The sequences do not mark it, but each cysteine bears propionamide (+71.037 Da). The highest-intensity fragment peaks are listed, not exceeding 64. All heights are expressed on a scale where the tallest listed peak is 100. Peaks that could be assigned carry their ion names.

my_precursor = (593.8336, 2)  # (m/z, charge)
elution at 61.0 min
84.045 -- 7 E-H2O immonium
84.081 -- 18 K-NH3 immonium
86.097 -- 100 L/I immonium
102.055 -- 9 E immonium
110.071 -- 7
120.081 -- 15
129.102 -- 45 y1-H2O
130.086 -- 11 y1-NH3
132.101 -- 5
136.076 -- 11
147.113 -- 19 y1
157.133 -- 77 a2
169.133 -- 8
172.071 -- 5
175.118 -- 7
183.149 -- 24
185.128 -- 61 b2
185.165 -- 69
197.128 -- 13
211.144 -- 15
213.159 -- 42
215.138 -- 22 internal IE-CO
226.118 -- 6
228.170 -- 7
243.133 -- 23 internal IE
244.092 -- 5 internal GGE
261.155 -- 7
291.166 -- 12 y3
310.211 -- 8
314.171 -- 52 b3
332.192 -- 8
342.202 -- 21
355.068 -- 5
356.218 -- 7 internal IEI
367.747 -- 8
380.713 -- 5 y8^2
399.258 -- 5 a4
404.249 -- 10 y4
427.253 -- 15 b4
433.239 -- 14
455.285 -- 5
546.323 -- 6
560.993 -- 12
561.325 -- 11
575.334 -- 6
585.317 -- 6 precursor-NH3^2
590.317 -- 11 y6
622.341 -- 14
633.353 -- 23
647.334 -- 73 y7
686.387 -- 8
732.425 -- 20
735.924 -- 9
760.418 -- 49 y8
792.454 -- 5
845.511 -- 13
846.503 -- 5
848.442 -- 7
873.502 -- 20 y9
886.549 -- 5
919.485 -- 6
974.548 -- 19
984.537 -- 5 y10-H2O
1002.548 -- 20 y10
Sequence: AIEILGGELGSK
Probability: 90%
Other contenders: n/a
Modified residues: none | Elemental formula: C52H91N13O18 | Precursor error: -6.6 ppm | Intensity explained: 59% | Bond coverage: 8 of 11 | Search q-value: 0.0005 | From protein: Fumarate hydratase, mitochondrial (FH, Q148D3) | Residues: 161-172 | Taxon: Bos taurus
Looks chimeric with: VLELVSITANK, charge 2, m/z 593.86; its peaks: b2 213.159, y2 261.155, y3 332.192, b3 342.202, y4 433.239, b4 455.285, y5 546.323, y6 633.353, y7 732.425, y8 845.511, y9 974.548

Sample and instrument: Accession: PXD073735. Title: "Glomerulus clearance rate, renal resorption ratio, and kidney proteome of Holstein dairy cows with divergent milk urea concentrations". Material from Bos taurus was analysed. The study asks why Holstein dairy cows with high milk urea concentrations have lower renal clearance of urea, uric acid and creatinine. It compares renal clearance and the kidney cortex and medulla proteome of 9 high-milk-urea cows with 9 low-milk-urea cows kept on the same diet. Conditions of this sample: strain: German Holstein; material: kidney cortex and medulla; medium: total mixed ration, 15% crude protein. Proteins were cut into peptides with trypsin. These spectra were measured on Q Exactive HF.